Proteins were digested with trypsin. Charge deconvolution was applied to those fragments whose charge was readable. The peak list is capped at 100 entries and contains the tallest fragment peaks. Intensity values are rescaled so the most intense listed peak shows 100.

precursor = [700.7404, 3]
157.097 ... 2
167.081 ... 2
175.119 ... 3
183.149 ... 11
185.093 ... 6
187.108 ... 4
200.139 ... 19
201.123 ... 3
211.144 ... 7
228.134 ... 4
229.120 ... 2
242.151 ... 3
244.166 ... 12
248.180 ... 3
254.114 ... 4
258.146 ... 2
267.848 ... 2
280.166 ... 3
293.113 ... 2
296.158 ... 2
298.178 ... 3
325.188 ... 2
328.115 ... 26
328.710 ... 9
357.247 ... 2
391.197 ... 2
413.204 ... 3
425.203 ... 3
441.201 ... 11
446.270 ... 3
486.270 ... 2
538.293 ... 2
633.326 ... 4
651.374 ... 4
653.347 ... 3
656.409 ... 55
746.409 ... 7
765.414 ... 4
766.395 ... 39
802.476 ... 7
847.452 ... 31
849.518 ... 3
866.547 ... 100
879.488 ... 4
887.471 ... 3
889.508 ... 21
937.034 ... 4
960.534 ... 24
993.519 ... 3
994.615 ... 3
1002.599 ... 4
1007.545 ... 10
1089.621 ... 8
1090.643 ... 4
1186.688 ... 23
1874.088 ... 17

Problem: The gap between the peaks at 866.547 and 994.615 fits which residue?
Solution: A gap of 128.068 fits glutamine (Q), residue mass 128.059.

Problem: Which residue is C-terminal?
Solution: It is arginine (R).

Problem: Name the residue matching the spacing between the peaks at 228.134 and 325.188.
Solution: Between the peaks lies a gap of 97.054, matching proline (P), for which the residue mass is 97.053.

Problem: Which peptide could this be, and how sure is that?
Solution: {"NLPPTELLDLQPLPISALR": "99%"}

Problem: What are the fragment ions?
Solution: {"866.547": "y_8", "656.409": "y_6", "200.139": "a_2", "328.710": "y_6²⁺", "937.034": "y_17²⁺", "651.374": "PPTELL internal", "765.414": "b_7", "228.134": "b_2", "446.270": "y_4", "298.178": "PIS internal", "993.519": "b_9", "425.203": "PPTE internal", "280.166": "PIS-H2O internal", "994.615": "y_9", "175.119": "y_1", "849.518": "y_8-NH3", "325.188": "b_3"}

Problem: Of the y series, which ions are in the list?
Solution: y1, y4, y6, y8, y9 and y17.

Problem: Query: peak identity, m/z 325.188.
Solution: The ion b_3 accounts for m/z 325.188: the first 3 residues (NLP), charge 1+.

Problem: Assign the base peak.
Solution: m/z 866.547 is due to y_8, that is, the last 8 residues (PLPISALR), charge 1+.